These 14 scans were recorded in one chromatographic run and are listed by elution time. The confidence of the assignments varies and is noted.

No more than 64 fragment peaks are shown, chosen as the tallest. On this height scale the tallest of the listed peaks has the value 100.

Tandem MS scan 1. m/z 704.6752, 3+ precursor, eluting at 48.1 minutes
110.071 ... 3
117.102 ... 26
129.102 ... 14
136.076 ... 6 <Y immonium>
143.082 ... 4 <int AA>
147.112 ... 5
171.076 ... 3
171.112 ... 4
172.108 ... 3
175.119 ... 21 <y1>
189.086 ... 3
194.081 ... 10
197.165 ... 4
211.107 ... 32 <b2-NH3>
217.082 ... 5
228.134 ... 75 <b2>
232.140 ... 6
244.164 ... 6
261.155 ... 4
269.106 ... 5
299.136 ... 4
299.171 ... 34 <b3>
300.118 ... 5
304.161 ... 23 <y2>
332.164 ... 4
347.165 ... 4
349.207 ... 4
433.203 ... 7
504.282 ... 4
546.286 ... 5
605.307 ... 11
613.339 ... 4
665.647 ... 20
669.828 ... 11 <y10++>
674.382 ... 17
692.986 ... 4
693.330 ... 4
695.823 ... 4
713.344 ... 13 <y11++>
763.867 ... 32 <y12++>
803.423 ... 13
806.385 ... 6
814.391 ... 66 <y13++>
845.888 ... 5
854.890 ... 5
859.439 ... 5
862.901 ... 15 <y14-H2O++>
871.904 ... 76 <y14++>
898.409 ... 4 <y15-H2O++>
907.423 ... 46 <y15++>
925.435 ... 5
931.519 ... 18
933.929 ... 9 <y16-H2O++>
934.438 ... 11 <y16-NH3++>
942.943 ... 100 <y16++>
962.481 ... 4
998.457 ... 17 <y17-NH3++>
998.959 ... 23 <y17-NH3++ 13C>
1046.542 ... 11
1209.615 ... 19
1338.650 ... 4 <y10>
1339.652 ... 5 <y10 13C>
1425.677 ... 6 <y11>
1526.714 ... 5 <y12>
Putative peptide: VQAAN[Deamidated]TTSDYDREKLDER
Posterior probability: 90%

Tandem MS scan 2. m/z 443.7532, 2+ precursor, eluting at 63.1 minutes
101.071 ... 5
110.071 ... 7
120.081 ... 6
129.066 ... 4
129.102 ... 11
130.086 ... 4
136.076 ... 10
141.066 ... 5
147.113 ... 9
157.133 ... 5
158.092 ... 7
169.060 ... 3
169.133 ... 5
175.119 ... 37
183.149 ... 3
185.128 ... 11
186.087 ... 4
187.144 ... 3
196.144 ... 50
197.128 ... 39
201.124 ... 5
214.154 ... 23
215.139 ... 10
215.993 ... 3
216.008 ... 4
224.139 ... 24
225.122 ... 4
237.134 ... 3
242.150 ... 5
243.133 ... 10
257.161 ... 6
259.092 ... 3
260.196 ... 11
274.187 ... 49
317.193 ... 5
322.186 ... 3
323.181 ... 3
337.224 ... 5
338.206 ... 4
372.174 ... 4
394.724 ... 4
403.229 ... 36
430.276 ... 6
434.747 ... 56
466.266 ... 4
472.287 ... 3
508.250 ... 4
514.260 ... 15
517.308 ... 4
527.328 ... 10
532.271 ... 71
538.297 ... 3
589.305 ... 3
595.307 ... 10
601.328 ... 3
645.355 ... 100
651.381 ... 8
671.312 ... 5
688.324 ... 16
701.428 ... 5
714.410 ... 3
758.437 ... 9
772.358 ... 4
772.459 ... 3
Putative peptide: no confident match

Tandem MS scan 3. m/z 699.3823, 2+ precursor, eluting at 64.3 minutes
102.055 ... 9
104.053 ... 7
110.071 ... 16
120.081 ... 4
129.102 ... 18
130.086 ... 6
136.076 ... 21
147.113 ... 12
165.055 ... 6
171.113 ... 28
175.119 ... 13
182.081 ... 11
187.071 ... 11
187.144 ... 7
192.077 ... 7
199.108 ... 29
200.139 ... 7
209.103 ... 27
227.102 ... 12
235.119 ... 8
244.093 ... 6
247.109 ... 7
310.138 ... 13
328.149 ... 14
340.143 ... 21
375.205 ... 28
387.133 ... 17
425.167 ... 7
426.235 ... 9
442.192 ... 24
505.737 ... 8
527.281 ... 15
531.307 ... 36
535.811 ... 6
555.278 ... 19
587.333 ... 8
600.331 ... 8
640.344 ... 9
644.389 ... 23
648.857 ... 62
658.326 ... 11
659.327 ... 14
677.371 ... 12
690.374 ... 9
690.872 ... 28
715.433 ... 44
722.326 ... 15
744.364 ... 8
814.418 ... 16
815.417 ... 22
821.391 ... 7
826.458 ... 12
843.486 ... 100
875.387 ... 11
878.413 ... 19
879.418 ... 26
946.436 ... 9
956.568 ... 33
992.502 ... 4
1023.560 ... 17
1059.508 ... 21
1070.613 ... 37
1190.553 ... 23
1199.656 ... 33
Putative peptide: none found

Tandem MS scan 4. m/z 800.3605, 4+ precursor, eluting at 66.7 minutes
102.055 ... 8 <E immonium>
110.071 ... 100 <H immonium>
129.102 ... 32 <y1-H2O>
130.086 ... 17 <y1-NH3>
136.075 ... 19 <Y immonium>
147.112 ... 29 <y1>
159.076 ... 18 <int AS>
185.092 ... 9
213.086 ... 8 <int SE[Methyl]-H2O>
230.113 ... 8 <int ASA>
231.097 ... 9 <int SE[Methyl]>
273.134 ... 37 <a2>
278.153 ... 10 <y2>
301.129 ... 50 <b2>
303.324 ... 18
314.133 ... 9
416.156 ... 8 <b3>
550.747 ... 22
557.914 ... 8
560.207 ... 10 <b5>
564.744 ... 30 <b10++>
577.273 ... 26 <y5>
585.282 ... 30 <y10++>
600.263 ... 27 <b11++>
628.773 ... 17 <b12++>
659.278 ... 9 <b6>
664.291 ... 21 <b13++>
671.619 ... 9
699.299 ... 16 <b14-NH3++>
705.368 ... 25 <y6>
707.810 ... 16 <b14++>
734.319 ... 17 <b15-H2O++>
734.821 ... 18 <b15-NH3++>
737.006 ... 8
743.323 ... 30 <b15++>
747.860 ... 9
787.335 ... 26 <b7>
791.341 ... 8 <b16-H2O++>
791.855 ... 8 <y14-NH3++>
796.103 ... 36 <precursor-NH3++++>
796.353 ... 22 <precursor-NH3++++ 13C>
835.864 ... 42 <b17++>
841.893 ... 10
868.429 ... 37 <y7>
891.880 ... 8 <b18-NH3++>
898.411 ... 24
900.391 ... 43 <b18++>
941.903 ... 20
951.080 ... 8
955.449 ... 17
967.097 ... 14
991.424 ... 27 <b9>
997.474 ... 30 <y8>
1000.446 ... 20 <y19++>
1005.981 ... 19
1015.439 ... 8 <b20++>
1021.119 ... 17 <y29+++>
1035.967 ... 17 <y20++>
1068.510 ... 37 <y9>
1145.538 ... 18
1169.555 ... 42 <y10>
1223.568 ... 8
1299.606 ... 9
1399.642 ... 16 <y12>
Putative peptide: HYDSGVQFGHAGASANAESE[Methyl]TAEYKNNAMK
Posterior probability: 85%

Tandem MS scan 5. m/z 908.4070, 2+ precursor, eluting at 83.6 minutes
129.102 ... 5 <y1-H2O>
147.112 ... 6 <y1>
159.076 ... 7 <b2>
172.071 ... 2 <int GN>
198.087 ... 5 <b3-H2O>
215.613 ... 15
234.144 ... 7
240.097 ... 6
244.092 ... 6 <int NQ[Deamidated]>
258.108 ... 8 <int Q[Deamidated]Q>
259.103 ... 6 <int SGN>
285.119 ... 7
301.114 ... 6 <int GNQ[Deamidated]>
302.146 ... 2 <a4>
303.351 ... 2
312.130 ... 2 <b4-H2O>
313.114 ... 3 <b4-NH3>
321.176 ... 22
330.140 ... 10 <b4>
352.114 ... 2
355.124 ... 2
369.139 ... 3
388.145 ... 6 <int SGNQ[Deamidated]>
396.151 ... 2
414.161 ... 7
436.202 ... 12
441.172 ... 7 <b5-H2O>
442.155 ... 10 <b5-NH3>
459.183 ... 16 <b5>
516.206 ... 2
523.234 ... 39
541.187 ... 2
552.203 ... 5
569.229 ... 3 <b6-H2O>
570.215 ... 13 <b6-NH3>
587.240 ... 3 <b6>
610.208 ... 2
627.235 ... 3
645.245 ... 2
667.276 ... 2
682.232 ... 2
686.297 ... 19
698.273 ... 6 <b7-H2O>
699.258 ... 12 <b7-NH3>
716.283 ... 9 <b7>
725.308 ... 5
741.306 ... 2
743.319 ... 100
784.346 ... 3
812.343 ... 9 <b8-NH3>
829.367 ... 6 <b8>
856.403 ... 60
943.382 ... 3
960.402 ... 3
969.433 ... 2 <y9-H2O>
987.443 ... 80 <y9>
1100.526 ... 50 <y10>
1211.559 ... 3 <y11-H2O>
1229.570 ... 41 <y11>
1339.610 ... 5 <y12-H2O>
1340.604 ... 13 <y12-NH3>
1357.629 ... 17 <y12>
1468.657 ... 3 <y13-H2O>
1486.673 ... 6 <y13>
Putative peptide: ASGNQ[Deamidated]QEIM[Oxidation]LGYSDSAK
Posterior probability: 90%

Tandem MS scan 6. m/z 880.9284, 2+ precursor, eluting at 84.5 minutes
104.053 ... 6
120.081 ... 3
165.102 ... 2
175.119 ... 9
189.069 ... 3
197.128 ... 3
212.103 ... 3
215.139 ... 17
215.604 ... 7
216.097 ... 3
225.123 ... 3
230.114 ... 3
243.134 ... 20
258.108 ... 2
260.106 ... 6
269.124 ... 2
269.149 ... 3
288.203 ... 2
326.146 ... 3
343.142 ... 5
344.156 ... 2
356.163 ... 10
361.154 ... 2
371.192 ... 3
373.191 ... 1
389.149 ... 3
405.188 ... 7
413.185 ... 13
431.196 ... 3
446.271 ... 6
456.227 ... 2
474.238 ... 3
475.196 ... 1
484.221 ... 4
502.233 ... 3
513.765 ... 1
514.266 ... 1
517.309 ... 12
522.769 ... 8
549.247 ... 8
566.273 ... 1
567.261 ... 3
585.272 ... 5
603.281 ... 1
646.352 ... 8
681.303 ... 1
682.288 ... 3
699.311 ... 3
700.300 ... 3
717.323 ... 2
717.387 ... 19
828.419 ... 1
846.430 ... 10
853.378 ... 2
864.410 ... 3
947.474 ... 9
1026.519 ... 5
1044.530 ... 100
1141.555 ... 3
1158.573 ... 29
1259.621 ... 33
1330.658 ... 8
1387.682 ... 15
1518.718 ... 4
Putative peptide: not identified

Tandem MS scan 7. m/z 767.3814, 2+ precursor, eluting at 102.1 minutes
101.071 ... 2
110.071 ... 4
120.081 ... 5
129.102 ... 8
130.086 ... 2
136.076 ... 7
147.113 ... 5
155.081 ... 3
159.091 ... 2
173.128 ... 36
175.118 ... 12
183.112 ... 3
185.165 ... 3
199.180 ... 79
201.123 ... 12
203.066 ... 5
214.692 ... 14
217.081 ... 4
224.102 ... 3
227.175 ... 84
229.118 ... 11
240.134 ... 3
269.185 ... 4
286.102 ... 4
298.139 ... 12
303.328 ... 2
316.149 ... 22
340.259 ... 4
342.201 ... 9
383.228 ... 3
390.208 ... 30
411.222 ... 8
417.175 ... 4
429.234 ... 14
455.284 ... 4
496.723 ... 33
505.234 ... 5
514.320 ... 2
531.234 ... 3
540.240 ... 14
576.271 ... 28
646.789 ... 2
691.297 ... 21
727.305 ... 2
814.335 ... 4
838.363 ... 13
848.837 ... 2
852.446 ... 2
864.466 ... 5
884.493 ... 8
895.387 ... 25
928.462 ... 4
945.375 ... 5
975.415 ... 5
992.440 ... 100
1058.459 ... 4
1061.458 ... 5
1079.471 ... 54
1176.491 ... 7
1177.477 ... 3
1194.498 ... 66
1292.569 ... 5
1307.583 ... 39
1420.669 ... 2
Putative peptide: no peptide assigned

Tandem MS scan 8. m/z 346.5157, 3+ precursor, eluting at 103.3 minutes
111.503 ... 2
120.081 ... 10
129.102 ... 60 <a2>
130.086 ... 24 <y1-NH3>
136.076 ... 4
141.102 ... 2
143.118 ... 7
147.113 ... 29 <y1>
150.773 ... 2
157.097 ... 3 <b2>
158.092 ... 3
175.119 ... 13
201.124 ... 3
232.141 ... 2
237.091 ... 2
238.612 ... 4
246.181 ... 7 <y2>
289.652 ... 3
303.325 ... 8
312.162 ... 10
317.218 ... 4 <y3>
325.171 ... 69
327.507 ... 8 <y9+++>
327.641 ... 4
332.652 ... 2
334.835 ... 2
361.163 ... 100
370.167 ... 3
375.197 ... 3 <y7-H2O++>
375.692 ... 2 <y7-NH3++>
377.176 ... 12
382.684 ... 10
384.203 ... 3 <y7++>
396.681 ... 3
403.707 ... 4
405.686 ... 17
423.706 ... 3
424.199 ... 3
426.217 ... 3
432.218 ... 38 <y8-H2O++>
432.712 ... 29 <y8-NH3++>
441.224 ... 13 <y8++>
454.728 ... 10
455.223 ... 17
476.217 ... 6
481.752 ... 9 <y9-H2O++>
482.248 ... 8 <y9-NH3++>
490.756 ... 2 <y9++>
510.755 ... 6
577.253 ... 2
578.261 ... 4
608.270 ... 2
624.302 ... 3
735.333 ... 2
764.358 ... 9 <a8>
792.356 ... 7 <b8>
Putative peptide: GVNILADAVK with a calcium ion in place of two protons (+37.947 Da) (unlocalised)
Posterior probability: 90%

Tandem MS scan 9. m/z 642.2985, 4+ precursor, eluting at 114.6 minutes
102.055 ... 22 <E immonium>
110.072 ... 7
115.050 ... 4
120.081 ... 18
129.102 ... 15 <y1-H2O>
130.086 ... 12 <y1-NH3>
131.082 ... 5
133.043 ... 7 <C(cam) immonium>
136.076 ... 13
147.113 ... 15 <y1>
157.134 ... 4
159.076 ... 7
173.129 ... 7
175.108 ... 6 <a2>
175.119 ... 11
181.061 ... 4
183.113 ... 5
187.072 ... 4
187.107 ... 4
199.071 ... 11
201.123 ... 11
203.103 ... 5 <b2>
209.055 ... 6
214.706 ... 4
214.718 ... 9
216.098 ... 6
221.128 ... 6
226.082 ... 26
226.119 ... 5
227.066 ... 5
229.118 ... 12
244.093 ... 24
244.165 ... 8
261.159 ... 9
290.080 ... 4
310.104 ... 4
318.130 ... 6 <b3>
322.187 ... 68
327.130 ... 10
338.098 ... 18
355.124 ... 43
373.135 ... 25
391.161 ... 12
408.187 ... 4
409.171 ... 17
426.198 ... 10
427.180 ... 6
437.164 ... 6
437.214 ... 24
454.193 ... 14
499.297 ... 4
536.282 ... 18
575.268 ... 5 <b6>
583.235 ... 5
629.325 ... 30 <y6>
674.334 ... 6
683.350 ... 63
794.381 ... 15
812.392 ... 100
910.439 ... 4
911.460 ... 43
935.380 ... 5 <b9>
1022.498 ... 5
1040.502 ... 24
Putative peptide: TTDVTGAC[Carbamidomethyl]ELPEGIEMVMPGDNVK picked at isotope +3
Posterior probability: 55%
Lower-ranked matches: TTDVTGAC[Carbamidomethyl]ELPEGVEM[Oxidation]VMPGDNVK picked at isotope +1 (10%)

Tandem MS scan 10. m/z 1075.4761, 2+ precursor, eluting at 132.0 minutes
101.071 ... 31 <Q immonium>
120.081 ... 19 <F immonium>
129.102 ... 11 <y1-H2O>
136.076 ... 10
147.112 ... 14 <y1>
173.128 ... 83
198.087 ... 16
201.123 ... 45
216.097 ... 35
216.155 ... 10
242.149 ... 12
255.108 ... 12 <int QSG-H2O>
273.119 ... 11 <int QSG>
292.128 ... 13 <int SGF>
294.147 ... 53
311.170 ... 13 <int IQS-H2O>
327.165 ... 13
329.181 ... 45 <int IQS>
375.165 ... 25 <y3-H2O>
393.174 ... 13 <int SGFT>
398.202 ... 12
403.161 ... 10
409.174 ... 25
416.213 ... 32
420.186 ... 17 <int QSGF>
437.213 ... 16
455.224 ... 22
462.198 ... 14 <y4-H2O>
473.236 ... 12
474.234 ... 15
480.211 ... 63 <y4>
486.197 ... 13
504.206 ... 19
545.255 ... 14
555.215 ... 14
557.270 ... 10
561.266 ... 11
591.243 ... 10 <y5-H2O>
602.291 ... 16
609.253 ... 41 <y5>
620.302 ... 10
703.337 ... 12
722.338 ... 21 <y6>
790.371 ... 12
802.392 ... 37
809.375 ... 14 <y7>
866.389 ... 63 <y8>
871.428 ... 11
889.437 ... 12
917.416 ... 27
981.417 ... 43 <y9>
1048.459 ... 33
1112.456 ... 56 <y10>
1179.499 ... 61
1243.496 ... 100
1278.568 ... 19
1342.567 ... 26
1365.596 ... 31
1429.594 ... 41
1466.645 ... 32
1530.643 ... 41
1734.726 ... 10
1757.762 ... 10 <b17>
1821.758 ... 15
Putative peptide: AIQSGFTSVM[Oxidation]MDGSLESDMK
Posterior probability: 90%

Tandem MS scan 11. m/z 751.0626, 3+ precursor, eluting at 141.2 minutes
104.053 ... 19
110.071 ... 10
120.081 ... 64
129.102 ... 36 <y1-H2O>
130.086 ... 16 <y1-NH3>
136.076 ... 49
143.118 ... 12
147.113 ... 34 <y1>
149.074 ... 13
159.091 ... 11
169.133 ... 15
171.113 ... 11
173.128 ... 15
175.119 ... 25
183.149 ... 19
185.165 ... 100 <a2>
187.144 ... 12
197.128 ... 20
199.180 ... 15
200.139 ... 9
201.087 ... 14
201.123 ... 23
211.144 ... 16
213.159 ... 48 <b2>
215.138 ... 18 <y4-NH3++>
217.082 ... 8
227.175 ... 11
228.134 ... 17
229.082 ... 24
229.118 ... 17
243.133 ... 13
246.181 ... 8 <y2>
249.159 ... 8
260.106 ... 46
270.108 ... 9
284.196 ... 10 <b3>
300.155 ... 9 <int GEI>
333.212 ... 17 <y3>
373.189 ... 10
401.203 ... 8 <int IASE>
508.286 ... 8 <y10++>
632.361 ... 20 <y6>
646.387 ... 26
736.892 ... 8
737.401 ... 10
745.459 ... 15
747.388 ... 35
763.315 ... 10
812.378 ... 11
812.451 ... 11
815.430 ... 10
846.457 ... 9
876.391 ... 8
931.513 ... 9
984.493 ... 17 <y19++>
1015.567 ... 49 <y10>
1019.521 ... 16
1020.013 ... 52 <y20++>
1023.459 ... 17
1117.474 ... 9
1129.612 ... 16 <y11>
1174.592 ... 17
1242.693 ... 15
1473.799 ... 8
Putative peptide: VIASELLEVGSNGLVNGEISVK plus an aluminium ion in place of three protons (+23.958 Da), site not determined
Posterior probability: 40%

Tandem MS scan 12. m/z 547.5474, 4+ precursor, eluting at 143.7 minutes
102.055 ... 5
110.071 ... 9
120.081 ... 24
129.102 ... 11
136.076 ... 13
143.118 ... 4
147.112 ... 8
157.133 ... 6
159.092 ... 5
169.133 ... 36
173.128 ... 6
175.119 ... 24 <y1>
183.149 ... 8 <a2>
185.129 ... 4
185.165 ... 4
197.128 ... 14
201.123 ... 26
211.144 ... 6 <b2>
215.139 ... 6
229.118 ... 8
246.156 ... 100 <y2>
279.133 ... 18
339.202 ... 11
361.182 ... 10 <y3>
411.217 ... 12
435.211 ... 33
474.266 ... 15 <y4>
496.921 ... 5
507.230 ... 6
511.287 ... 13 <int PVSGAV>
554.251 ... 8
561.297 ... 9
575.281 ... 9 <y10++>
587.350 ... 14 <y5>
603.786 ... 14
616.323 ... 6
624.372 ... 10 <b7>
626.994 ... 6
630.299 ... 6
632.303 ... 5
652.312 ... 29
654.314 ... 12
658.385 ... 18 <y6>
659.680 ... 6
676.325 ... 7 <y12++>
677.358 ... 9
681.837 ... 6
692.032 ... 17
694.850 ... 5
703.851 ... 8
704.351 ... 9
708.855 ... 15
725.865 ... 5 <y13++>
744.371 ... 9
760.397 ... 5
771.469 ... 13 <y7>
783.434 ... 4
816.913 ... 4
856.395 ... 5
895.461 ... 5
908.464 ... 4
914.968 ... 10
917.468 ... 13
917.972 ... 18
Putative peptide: IPVSGAVIVTTPQDIALLDAR with a calcium ion in place of two protons (+37.947 Da) (unlocalised)
Posterior probability: 90%

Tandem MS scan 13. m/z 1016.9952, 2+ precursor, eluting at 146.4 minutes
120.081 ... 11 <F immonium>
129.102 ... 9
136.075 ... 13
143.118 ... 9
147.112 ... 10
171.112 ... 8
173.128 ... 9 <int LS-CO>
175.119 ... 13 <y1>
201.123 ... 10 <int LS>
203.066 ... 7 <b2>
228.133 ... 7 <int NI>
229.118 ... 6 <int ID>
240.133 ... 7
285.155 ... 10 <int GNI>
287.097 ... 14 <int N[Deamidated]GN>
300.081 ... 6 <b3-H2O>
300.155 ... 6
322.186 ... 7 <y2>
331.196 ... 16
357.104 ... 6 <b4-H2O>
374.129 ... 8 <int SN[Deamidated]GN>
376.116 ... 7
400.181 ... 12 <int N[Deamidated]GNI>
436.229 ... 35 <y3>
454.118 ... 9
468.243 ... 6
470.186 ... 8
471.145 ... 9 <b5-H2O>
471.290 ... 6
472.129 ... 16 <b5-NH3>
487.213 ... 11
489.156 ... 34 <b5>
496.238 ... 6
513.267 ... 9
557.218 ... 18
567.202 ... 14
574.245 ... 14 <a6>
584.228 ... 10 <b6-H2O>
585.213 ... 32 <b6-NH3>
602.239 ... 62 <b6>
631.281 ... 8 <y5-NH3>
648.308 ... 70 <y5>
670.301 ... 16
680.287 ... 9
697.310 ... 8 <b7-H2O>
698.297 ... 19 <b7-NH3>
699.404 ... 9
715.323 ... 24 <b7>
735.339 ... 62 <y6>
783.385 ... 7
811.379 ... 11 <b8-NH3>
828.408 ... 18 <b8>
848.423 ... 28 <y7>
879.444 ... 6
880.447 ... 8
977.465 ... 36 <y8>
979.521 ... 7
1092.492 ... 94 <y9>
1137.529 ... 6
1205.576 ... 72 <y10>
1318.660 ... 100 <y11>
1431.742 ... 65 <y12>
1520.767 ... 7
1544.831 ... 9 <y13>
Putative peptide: DSN[Deamidated]GNIILIDELSPDNFR
Posterior probability: 90%
Lower-ranked matches: DSNGN[Deamidated]IILIDELSPDNFR (5%)

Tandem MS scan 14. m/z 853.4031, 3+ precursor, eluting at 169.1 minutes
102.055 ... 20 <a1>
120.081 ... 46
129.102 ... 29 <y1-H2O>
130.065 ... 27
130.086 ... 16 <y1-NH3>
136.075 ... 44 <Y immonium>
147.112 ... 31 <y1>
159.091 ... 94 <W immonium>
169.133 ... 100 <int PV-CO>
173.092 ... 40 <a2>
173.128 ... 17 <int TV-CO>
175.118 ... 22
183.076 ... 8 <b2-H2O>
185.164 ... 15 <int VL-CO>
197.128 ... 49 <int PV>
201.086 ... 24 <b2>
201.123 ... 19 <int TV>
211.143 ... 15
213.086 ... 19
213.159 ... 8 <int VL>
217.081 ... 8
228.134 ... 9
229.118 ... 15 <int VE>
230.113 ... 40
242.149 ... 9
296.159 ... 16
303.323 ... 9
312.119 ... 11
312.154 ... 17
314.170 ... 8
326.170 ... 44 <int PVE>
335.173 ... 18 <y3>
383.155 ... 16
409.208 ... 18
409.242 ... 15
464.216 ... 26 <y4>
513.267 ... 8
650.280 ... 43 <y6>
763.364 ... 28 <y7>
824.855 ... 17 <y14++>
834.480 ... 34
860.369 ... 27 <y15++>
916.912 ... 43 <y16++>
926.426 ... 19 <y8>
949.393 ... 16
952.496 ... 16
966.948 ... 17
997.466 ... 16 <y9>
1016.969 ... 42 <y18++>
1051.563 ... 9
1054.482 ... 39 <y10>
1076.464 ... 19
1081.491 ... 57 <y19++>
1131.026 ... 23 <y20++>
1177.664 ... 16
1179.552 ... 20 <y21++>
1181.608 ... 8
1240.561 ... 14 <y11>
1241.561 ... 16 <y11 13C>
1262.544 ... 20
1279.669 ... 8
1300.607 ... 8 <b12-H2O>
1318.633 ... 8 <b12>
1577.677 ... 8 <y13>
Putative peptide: EAPVETVLAAWEWGAYLGEEGMK with a sodium ion in place of a proton (+21.982 Da); the site is not settled
Posterior probability: 90%

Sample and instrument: Recorded for this sample: organism: microbial mat metagenome (Epsilon- and Gammaproteobacteria); material: filamentous microbial biofilm; setting: shallow-water marine gas vent, about 3 m depth; extract: total protein, Laemmli buffer and urea, in-gel trypsin digest; method: label-free nanoLC-MS/MS, C18, Q Exactive HF, data-dependent acquisition. Protease for the digest: trypsin.